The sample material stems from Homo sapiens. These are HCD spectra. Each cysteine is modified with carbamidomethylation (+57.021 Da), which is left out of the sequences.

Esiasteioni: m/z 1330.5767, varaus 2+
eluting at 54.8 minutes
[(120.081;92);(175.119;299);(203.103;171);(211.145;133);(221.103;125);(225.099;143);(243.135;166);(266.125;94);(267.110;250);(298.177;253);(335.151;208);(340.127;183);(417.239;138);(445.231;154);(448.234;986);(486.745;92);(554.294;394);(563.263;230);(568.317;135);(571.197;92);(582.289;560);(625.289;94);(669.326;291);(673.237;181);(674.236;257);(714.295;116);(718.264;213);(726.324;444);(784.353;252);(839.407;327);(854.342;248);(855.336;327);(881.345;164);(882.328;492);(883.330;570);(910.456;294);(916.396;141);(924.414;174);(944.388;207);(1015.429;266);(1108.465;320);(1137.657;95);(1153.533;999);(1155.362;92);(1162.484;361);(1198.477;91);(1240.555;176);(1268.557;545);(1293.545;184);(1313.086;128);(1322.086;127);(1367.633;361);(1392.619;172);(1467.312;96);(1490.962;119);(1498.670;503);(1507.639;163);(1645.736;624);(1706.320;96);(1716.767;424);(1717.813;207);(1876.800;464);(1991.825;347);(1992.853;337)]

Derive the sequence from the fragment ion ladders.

The neutral mass calculated from the precursor m/z 1330.5767 and charge 2+ is 2659.139 Da.

y series read C-terminus first; origin at water plus a proton (19.018):
y1 175.119: +156.101 = R
y2 335.151: +160.032 = C(+57.02)
y3 448.234: +113.083 = L/I
y4 563.263: +115.029 = D
y5 726.324: +163.061 = Y
y6 839.407: +113.083 = L/I
y7 910.456: +71.049 = A
y9 1153.533: +243.077 = a gap consistent with D + Q, or E + N
y10 1268.557: +115.024 = D
y11 1367.633: +99.076 = V
y12 1498.670: +131.037 = M
y13 1645.736: +147.066 = F
y14 1716.767: +71.031 = A
y15 1876.800: +160.033 = C(+57.02)
y16 1991.825: +115.025 = D
Difference between MH+ and the last y ion: 668.32 = an unassigned stretch

b series, reading in from the N-terminus, initial value a proton (1.007):
b2 203.103: +202.096 = a gap consistent with A + M, or T + T
b4 445.231: +242.128 = a gap consistent with E + L/I, or K + N
b5 582.289: +137.058 = H
b6 669.326: +87.037 = S
b7 784.353: +115.027 = D
b8 944.388: +160.035 = C(+57.02)
b9 1015.429: +71.041 = A
b10 1162.484: +147.055 = F
b ion 1507.639: +345.155 = an unassigned stretch

Sequence with mass gaps: <gap 202.096><gap 242.128>HSDCAFMVD<gap 243.077>ALYDLCR. Any L could be I.

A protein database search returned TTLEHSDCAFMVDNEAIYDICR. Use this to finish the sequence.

202.096 Da is TT, whose residues add up to 202.095.
242.128 Da is LE, whose residues add up to 242.127.
243.077 Da is NE, whose residues add up to 243.086.
Its calculated mass is 2659.135 Da, and the precursor gives 2659.139.

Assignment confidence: 99%
Assigned peaks: 120.08 -> F immonium; 175.12 -> y(1); 203.10 -> b(2); 225.10 -> internal-HS; 243.14 -> internal-LE; 267.11 -> internal-EH; 298.18 -> b(3)-H2O; 335.15 -> y(2); 340.13 -> internal-HSD; 445.23 -> b(4); 448.23 -> y(3); 554.29 -> a(5); 563.26 -> y(4); 582.29 -> b(5); 669.33 -> b(6); 726.32 -> y(5); 784.35 -> b(7); 839.41 -> y(6); 910.46 -> y(7); 944.39 -> b(8); 1015.43 -> b(9); 1108.47 -> y(18)(2+); 1153.53 -> y(9); 1162.48 -> b(10); 1268.56 -> y(10); 1293.55 -> b(11); 1322.09 -> p-NH3(2+); 1367.63 -> y(11); 1392.62 -> b(12); 1498.67 -> y(12); 1507.64 -> b(13); 1645.74 -> y(13); 1716.77 -> y(14); 1876.80 -> y(15); 1991.83 -> y(16)